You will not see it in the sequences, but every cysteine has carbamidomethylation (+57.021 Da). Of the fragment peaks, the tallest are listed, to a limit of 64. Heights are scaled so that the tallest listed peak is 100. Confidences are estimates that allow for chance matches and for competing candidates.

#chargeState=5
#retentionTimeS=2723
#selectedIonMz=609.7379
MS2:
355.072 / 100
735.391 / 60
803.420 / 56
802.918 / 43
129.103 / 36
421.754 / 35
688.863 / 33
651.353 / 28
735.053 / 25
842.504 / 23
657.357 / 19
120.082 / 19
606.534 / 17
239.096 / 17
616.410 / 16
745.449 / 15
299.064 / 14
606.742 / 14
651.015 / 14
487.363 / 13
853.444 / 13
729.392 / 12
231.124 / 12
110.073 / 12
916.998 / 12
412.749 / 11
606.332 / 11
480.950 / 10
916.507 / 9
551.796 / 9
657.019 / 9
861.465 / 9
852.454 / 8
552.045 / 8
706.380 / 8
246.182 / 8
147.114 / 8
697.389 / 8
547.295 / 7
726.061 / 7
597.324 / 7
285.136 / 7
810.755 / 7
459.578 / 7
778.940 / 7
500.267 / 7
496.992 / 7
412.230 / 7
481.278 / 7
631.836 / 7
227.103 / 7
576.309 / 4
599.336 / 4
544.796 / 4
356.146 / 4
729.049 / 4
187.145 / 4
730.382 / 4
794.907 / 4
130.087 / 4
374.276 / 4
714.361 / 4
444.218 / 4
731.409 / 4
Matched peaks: y1 +K at 147.114, y2 +V at 246.182, y3 +K at 374.276, y4 +L at 487.363, y5 +E at 616.410, y6 +E at 745.449, y7 +P at 842.504, y7++ at 421.754, y12+++ at 480.950, b10++ at 631.836, b11++ +N at 688.863, b11+++ at 459.578, b13++ +LD at 802.918, b14++ +V at 852.454, b15++ +K at 916.507, b16+++ +H at 657.019, b18+++ +FS at 735.053, b21+++ +PEE at 853.444, y1-H2O at 129.103, y1-NH3 at 130.087, y7-H2O++ at 412.749, parent-NH3^5 at 606.332, int(PEE) at 356.146, int(KHFS) at 500.267, int(PEELK) at 597.324, imm H at 110.073, imm F at 120.082, parent-NH3^5 isotope at 606.534, b16+++ isotope at 657.357, b18+++ isotope at 735.391, b13++ isotope at 803.420
Interpretation: MRLEKDRFSVNLDVKHFSPEELKVK
Reliability: 99%
Formula: C136H222N38O39S
Calculated monoisotopic mass: 3043.6277 Da
Precursor mass error: +8.3 ppm
Measured neutral mass: 3043.653 Da
Residues the ladder does not order: M1-V10, L12-D13, F17-S18

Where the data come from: Taxon: Homo sapiens. How were the ions fragmented? By HCD.